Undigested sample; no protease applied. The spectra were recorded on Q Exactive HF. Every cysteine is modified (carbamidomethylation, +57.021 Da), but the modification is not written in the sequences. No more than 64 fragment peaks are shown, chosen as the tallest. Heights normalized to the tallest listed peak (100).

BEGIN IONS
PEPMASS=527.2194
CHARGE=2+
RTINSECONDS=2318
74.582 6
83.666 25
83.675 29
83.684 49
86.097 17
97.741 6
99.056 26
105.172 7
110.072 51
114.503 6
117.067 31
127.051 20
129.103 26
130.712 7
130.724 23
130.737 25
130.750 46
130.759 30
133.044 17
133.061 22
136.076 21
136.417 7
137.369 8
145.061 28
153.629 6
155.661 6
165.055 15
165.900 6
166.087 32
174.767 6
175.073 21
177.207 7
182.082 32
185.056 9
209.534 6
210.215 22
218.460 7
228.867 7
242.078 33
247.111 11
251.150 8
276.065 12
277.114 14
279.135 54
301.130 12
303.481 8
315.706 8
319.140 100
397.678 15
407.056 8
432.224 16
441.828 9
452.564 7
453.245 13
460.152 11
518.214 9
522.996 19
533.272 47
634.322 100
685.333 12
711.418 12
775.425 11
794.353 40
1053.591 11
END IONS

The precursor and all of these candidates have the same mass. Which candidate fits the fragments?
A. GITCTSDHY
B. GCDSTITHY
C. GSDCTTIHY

C, namely GSDCTTIHY.

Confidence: firm
Identified fragments: y1 +Y at 182.082 | y2 +H at 319.140 | y3 +I at 432.224 | y4 +T at 533.272 | y5 +T at 634.322 | y6 +C at 794.353 | y6++ at 397.678 | b2 +GS at 145.061 | y2-H2O at 301.130 | b2-H2O at 127.051 | b3-H2O at 242.078 | a2 at 117.067 | p-H2O++ at 518.214 | IH internal at 251.150 | DC internal at 276.065 | TTIH internal at 453.245 | immonium L/I at 86.097 | immonium H at 110.072 | immonium C(cam) at 133.044 | immonium Y at 136.076